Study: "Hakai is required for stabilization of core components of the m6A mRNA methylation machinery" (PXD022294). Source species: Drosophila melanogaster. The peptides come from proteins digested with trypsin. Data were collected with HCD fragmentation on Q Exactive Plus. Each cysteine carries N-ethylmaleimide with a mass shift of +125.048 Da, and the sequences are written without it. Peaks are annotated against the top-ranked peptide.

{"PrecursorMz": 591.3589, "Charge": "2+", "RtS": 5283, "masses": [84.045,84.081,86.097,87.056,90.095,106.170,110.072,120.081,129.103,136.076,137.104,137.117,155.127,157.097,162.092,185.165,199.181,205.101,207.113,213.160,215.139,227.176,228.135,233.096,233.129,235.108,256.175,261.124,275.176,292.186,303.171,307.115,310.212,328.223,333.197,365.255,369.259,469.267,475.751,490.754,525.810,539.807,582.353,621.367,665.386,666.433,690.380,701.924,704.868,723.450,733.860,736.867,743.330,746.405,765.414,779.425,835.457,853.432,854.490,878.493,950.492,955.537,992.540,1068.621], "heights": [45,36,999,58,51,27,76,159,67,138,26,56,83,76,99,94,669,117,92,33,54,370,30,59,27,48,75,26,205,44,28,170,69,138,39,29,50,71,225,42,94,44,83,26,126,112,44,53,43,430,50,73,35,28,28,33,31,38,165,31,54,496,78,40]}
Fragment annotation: y1 +K(+8.01) (155.127) | y2 +T (256.175) | y3 +I (369.259) | y6 +PTV (666.433) | y7 +G (723.450) | y8 +M (854.490) | y9 +T (955.537) | y10 +L (1068.621) | b2 +LL (227.176) | b3 +T (328.223) | y1-H2O (137.117) | y9-H2O 2+ (469.267) | y10-H2O 2+ (525.810) | b3-H2O (310.212) | a2 (199.181) | parent-H2O 2+ (582.353) | int. VI-CO (185.165) | int. TM-CO (205.101) | int. VI (213.160) | int. LT (215.139) | int. TM (233.096) | L/I immonium (86.097)
Peptide candidates:
1. LLTMGPTVITK(+8.01) | confident, 99%
Modifications: a heavy SILAC label on K11
Theoretical neutral mass: 1180.6981 Da
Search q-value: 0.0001
Protein match: Apoptosis inhibitor 5 homolog (cass, Q9V431)
Species: Drosophila melanogaster
Order taken from the database: P6-V8